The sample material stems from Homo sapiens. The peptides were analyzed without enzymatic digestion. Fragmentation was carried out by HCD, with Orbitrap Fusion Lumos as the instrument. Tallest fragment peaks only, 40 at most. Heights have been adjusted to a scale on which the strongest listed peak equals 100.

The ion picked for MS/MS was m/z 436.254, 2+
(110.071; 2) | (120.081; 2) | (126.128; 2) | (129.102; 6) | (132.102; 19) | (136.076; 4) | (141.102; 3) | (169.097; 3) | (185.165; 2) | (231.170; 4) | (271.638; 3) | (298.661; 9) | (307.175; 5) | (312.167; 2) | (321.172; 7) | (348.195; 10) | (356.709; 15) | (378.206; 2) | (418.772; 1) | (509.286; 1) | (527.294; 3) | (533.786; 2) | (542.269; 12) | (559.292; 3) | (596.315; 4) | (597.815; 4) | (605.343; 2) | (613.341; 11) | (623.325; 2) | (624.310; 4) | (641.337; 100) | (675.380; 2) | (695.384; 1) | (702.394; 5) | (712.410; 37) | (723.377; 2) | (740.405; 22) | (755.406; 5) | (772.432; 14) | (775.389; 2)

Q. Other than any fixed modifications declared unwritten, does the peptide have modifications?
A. No.

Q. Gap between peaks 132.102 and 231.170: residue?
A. The two peaks differ by 99.068; this matches valine (V), residue mass 99.068.

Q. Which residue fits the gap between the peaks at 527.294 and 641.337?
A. The distance between the peaks is 114.043, which fits the residue mass of asparagine (N), 114.043.

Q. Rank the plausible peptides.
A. VPRSSNVL
Reliability: 99%

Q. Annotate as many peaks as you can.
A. 132.102 -> y1+ | 231.170 -> y2+ | 675.380 -> y6+ | 772.432 -> y7+ | 527.294 -> b5+ | 641.337 -> b6+ | 321.172 -> b6++ | 740.405 -> b7+ | 755.406 -> y7-NH3+ | 378.206 -> y7-NH3++ | 509.286 -> b5-H2O+ | 623.325 -> b6-H2O+ | 624.310 -> b6-NH3+ | 312.167 -> b6-H2O++ | 723.377 -> b7-NH3+ | 613.341 -> a6+ | 712.410 -> a7+ | 542.269 -> int(PRSSN)

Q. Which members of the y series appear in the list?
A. y1, y2, y6 and y7.

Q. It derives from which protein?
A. V-type proton ATPase subunit C 1 (ATP6V1C1, P21283), residues 209 to 216.

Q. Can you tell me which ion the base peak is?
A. The identity of the m/z 641.337 peak is b6+: the first 6 residues (VPRSSN), charge 1+.